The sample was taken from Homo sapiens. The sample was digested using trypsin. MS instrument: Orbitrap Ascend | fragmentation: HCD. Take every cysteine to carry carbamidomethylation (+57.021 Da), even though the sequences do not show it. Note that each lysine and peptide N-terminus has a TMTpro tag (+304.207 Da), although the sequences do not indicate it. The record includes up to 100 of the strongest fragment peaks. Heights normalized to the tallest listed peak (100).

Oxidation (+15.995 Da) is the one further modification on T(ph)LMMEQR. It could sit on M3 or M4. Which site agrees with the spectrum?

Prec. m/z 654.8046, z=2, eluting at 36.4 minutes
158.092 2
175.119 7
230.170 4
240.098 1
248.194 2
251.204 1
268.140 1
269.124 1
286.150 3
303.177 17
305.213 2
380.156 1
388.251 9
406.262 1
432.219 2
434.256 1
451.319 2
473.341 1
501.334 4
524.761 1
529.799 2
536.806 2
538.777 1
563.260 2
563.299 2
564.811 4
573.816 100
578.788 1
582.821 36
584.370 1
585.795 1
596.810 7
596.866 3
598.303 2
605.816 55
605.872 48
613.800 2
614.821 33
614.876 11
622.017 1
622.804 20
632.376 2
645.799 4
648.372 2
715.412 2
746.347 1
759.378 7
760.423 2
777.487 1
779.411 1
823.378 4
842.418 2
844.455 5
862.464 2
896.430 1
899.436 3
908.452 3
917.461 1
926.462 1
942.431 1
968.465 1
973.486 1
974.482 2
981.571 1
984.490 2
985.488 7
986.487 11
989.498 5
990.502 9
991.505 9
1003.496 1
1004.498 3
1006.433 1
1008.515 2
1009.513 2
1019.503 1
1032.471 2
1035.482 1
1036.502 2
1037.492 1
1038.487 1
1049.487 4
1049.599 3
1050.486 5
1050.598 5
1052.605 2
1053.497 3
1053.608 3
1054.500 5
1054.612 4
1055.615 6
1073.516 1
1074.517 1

Compatible with y4 at 563.260 and b3 at 746.347: M3. Not compatible: M4. The site of modification is M3; the peptide is T(ph)LM(ox)MEQR.

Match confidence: 0.99
Labelled peaks:
y1-NH3	158.09
y1	175.12
y2-NH3	286.15
y2	303.18
cleaved tag	305.21
y3	432.22
b2-H3PO4	501.33
y4	563.26
prec-H3PO4++	605.82
prec-CH4SO++	622.80
prec-H2O++	645.80
b3-H3PO4	648.37
b3	746.35
y6-CH4SO	759.38
b4-H3PO4	779.41
y6	823.38
b5-H3PO4	908.45
b5-CH4SO	942.43
b5	1006.43
b6-H3PO4	1036.50